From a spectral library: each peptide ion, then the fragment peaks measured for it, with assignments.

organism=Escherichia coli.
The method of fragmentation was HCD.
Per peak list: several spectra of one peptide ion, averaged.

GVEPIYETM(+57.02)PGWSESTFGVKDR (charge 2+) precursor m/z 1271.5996
102.055 13 imm(E)
110.071 17
112.087 9 imm(R-NH3)
116.071 11
120.081 23 imm(F)
129.102 71 a2
136.076 44 imm(Y)
137.116 8
157.097 29 b2
158.092 10 y1-NH3
159.091 13 imm(W)
165.066 7
169.097 6
169.133 7
175.119 100 y1
181.097 11
183.149 49 PI-CO internal
185.092 6
185.127 16
193.097 8
197.128 9
209.092 7 EP-H2O internal
211.144 34 PI internal
212.139 6
213.087 6
221.092 17
227.102 19 EP internal
229.093 12
235.144 9
286.139 12 b3
290.145 10 y2
293.113 11 YE internal
294.181 9
295.143 8
313.186 7
320.159 9
374.207 16 PIY internal
383.191 10 b4
401.214 11 y3-NH3
418.240 13 y3
424.219 7
574.330 13 y5
659.340 6 b6
715.405 6
721.398 10 y6
733.357 8 y13++
766.361 18
807.878 11
822.446 8 y7
876.491 7
909.478 21 y8
972.463 8
1076.515 18
1125.553 23 y10
1126.543 42
1171.057 6
1210.081 9
1210.580 18
1219.086 67
1294.606 6 y11-NH3
1311.632 42 y11
1368.645 8 y12
1465.705 43 y13
1612.824 17
Chance of being right: 95%